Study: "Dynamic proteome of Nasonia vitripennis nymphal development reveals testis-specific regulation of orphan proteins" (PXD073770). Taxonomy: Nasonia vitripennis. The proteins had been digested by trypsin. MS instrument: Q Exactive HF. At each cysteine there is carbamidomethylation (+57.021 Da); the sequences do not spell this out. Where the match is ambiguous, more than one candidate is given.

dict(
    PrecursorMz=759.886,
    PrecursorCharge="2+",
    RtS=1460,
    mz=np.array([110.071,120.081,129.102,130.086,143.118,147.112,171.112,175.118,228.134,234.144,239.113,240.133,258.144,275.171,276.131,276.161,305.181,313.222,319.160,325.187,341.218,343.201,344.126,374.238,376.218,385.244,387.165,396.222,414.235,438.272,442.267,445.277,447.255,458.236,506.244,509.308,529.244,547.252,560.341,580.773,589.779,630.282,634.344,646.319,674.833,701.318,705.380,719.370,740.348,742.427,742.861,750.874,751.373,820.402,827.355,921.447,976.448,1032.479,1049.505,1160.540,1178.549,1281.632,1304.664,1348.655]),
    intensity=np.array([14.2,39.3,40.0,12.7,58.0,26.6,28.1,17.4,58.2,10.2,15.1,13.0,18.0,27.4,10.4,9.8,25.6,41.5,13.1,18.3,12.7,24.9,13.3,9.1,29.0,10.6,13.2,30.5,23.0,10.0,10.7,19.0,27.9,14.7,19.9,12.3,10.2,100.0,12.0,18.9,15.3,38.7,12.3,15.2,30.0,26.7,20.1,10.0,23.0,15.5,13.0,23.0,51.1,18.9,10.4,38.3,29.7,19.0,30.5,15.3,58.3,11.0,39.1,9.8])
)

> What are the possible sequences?
GLGIEQTDAKTEEK (high)

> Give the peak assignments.
ion	m/z
y1-H2O	129.102
y1-NH3	130.086
a2	143.118
y1	147.112
b2	171.112
b3	228.134
y2-H2O	258.144
a4	313.222
b4	341.218
y4	506.244
y10-H2O^2	580.773
y10^2	589.779
y5	634.344
y11^2	646.319
y12^2	674.833
y6	705.380
prec-H2O^2	750.874
prec-NH3^2	751.373
y7	820.402
y8	921.447
y9-NH3	1032.479
y9	1049.505
y10-H2O	1160.540
y10	1178.549
y12	1348.655

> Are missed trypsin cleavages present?
1 missed: after K10.

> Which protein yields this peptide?
1-phosphatidylinositol 4,5-bisphosphate phosphodiesterase (A0A7M7HA58), residues 829 to 842; the same sequence is also encoded elsewhere (other genes: 2).

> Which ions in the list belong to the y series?
y1, y4, y5, y6, y7, y8, y9, y10, y11 and y12.

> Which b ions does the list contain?
b2, b3 and b4.